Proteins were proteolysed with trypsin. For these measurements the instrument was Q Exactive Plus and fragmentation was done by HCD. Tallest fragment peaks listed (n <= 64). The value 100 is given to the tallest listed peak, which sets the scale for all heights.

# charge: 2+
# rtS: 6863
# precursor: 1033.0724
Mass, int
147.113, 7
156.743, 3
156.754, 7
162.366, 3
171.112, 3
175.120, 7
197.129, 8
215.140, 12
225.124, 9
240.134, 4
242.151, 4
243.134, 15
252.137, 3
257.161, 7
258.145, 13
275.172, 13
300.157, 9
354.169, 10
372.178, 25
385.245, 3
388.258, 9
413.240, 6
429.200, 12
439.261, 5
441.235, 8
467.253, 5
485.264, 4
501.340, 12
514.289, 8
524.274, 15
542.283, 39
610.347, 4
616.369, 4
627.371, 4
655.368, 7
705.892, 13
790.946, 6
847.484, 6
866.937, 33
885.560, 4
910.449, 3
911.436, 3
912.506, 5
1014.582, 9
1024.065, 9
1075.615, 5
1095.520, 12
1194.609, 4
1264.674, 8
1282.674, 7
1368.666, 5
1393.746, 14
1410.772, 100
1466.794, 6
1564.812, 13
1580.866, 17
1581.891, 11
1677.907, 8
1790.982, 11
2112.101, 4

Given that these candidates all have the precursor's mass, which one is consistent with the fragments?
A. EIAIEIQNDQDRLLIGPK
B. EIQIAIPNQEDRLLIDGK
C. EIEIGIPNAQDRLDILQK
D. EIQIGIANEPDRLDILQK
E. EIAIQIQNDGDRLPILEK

Best fit: C
Matched fragment ions of the b and y series: 2 for A, 3 for B, 19 for C, 11 for D and 2 for E.

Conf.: 0.99
Identified fragments:
y1	147.11
internal IG	171.11
a2	215.14
b2-H2O	225.12
internal LQ	242.15
b2	243.13
y2-H2O	257.16
y2-NH3	258.15
y2	275.17
internal EIG	300.16
b3-H2O	354.17
b3	372.18
y3	388.26
internal IEIG	413.24
b4-H2O	467.25
b4	485.26
y4	501.34
a5	514.29
b5-H2O	524.27
b5	542.28
y5	616.37
a6	627.37
b6	655.37
y12²⁺	705.89
y14²⁺	790.95
y15²⁺	847.48
y7	885.56
parent-H2O²⁺	1024.07
y12-NH3	1393.75
y12	1410.77
b14	1564.81
y14	1580.87
b15	1677.91
b16	1790.98